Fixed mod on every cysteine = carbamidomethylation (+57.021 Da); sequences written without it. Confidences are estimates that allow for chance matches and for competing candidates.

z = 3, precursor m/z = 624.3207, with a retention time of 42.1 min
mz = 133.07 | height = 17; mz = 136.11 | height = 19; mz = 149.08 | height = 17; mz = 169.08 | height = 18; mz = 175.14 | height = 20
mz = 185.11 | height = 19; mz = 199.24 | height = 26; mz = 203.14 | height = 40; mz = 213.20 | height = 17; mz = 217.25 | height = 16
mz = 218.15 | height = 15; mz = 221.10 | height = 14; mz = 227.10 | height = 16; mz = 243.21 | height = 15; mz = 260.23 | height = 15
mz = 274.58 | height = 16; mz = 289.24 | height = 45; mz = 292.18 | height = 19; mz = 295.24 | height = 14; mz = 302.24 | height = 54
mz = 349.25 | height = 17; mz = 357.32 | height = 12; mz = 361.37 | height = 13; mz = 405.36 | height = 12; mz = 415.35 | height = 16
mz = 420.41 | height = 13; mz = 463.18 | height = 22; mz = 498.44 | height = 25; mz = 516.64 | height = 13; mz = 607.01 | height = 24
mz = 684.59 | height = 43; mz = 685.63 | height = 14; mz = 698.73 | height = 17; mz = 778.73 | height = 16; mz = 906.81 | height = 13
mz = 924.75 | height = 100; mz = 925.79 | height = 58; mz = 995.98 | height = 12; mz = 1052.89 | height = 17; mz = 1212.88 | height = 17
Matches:
- SN[+0.9840]VIIMCGAPETVHTLK, 98%
Chemical formula: C80H135N21O26S2 | Calculated monoisotopic mass: 1869.9329 Da | Bond coverage: 11 of 16 | Protein match: Guanylyl cyclase C (GUCY2C, P55204) | Measured neutral mass: 1869.940 Da
Fragment ions: y2 (260.23), y3 (361.37), y4 (498.44), y6 (698.73), y8 (924.75), y8^2 (463.18), y9 (995.98), y10 (1052.89), y11 (1212.88), y11^2 (607.01), y11^3 (405.36), b2 (203.14), b3 (302.24), b4 (415.35), a2 (175.14), y8 iso1 (925.79)

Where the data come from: In terms of species, the sample is from Sus scrofa domesticus. Proteomics of seminal plasma extracellular vesicles from boars with extremely high or low sperm motility, to find protein biomarkers related to sperm motility. Twelve boars were studied, six per motility group. Sample details: strain: Yorkshire; material: seminal plasma extracellular vesicles; extract: ultracentrifugation-isolated vesicles, urea lysis, FASP trypsin digest. The peptides result from digestion with trypsin. Acquisition details: instrument Orbitrap Fusion, fragmentation HCD. The fragment scans are low resolution (about ±0.5 m/z).